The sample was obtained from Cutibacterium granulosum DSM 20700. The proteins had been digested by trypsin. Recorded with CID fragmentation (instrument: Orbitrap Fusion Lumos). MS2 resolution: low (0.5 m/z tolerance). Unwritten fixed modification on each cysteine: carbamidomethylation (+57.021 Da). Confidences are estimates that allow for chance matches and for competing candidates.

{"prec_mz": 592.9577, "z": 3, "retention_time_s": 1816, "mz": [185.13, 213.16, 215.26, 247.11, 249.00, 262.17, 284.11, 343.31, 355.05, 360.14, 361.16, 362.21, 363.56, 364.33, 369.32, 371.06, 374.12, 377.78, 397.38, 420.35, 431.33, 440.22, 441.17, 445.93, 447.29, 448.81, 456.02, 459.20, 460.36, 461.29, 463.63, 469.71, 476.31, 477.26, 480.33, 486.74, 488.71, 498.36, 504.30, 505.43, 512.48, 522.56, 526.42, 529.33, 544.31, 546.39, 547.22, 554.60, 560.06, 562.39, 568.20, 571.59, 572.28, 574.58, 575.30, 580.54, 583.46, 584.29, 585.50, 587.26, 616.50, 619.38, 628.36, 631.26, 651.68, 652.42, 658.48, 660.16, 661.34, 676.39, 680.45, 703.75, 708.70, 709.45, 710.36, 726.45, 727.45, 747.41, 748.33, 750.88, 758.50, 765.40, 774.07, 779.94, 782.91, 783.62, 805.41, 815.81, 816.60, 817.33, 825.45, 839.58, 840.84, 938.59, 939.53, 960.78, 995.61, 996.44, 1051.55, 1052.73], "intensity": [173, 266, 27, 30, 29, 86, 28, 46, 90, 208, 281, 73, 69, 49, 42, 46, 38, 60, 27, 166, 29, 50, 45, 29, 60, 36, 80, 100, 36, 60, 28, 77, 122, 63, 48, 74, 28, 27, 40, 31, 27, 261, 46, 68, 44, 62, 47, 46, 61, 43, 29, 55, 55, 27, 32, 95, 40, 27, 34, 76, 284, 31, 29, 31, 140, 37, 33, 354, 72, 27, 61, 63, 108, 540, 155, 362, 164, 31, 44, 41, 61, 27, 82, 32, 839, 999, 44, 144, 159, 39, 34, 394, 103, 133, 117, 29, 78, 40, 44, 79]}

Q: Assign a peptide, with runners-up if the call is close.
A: VLM[Oxidation]VSGSDCHGTAISVK
Probability: 99%
Other candidates: none close

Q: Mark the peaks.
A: 185.13: a2, 213.16: b2, 360.14: b3, 459.20: b4, 460.36: b4 13C, 522.56: y15 3+, 546.39: b5, 580.54: b11 2+, 616.50: y12 2+, 660.16: y13 2+, 709.45: y14 2+, 782.91: y15 2+, 805.41: b8, 815.81: b16 2+, 839.58: y16 2+